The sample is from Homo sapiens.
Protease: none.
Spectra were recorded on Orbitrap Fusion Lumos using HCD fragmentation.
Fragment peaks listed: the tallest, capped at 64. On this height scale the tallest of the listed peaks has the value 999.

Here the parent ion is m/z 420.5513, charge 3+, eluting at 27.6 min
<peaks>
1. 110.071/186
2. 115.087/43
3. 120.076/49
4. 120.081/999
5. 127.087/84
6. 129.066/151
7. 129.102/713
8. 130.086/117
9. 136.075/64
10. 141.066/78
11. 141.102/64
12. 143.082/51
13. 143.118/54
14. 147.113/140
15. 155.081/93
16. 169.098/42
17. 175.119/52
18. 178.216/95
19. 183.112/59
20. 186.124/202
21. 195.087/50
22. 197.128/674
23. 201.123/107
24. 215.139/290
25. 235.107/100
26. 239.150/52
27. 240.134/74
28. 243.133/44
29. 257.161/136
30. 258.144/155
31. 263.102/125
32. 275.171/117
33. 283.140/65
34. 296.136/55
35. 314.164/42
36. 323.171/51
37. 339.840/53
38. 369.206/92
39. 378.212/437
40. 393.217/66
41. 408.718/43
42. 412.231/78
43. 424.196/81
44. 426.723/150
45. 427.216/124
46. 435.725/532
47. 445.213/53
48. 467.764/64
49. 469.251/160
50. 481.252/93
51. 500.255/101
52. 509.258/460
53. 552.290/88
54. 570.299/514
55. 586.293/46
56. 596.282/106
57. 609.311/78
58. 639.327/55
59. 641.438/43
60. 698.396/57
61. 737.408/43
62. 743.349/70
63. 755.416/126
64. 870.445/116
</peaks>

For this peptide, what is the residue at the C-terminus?
Lysine, symbol K.

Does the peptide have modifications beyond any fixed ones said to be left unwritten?
None.

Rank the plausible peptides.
{"ELFDGKTGHQK": "99%"}

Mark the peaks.
immonium H 110.071, immonium F 120.081, y1-18 129.102, y1-17 130.086, y1 147.113, internal GK 186.124, internal GH 195.087, a2 215.139, internal FD-28 235.107, b2 243.133, y2-18 257.161, y2-17 258.144, internal FD 263.102, y2 275.171, internal TGH 296.136, y9^3 339.840, y7-18^2 369.206, y7^2 378.212, y3 412.231, internal TGHQ 424.196, y8-18^2 426.723, y8-17^2 427.216, y8^2 435.725, y4 469.251, y9-18^2 500.255, y9^2 509.258, y5-18 552.290, y5 570.299, y6 698.396, y7-18 737.408, y7 755.416, y8 870.445